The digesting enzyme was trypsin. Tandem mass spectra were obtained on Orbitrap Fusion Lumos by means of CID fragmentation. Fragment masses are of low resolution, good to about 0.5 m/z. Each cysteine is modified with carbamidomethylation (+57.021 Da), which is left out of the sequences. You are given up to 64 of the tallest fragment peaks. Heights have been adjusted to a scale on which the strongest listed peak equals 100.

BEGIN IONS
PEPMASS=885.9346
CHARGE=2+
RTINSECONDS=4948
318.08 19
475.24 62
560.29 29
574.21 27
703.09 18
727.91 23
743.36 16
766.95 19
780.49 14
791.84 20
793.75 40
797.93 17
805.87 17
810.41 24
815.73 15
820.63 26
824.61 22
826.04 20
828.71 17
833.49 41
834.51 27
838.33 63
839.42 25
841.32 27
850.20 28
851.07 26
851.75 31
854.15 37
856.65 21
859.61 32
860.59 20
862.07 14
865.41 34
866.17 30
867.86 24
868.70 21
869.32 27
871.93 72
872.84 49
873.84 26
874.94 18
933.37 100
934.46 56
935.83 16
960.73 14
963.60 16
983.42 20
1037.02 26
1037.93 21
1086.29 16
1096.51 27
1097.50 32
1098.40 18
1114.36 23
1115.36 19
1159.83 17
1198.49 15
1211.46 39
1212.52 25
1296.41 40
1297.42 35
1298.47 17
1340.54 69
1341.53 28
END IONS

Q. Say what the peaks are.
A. 475.24 (y4) | 574.21 (y5 +V) | 933.37 (y8 +PYV) | 1096.51 (y9 +Y) | 1211.46 (y10 +D) | 1340.54 (y11 +E) | 318.08 (b3 +DAM) | 838.33 (b7) | 1296.41 (b11) | 839.42 (b7 M+1) | 934.46 (y8 M+1) | 1212.52 (y10 M+1) | 1297.42 (b11 M+1) | 1341.53 (y11 M+1)

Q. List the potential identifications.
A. {"DAMIEDYPYVVSIQK": "near certain"}